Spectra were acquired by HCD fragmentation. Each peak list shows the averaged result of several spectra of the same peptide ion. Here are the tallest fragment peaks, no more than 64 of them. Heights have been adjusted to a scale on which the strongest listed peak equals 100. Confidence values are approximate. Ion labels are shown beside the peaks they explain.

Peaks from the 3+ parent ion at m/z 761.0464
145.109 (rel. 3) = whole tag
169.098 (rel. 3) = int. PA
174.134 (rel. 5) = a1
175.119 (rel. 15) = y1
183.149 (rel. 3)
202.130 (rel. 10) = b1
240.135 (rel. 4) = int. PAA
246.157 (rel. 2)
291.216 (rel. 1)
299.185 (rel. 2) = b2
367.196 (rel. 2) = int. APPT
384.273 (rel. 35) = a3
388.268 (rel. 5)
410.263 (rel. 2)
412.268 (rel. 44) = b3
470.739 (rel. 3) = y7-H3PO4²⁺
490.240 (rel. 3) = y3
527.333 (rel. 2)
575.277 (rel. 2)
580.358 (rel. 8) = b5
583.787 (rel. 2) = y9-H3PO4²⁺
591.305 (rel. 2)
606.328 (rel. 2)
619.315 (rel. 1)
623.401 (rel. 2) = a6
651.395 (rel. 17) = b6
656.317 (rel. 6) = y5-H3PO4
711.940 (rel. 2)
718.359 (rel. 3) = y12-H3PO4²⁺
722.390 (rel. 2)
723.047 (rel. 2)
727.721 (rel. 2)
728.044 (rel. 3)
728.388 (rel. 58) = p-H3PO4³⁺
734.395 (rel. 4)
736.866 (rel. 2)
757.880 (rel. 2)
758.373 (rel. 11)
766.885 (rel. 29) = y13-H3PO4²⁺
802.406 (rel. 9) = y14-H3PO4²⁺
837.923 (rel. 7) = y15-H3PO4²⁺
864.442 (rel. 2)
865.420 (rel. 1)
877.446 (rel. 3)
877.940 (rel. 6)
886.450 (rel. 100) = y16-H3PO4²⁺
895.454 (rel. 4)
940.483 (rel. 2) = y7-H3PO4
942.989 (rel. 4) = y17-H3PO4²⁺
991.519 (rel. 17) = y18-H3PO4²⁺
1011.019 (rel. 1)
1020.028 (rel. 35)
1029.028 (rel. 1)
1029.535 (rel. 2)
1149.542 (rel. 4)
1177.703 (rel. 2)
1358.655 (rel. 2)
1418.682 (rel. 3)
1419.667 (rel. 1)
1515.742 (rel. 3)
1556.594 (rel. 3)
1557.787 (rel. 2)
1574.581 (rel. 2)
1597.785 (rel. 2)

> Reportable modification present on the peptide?
Yes. Reportable: an iTRAQ 4-plex tag on the N-terminus and phosphorylation on S16.

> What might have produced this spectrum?
(+144.10)-GPLPAAPPTAPERQPS(+79.97)WER (99%)

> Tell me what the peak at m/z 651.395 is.
m/z: 651.395 | Ion: b6 | Description: the first 6 residues (GPLPAA), charge 1+

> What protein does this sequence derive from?
Reticulon-4 (Rtn4, Q99P72), residues 90 to 108.